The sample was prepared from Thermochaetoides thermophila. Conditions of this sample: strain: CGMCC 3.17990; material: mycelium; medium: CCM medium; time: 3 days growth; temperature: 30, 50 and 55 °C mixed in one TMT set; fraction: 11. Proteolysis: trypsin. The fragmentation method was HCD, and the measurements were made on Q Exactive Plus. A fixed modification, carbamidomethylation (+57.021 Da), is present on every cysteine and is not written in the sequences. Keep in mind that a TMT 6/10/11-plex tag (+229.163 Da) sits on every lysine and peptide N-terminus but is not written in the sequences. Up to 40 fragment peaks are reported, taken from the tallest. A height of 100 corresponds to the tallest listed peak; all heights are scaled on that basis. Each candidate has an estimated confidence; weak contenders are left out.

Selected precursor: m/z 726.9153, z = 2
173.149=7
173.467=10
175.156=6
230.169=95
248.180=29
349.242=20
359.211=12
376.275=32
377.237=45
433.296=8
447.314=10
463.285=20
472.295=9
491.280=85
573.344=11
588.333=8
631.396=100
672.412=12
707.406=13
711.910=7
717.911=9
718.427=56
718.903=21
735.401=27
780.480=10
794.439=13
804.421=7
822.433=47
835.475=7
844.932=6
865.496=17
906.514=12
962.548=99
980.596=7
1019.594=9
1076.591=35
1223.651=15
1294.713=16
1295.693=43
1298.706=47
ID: FNPFSPSAK (0.99)
Elemental formula: C63[13C]8H107N13[15N]2O17; Theoretical neutral mass: 1451.8178 Da; Precursor error: -1.2 ppm; Bond coverage: 7 of 8; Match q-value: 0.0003; From protein: Large ribosomal subunit protein mL53 (CTHT_0054280, G0SBP2); Protein positions: 13-21; Organism: Chaetomium thermophilum; Neutral mass: 1451.816 Da
What each peak is: 376.28 y1, 447.31 y2, 631.40 y4, 718.43 y5, 865.50 y6, 962.55 y7, 1076.59 y8, 377.24 b1, 491.28 b2, 588.33 b3, 735.40 b4, 822.43 b5, 804.42 b5-H2O, 349.24 a1, 463.29 a2, 707.41 a4, 794.44 a5, 717.91 p-H2O++, 230.17 intact tag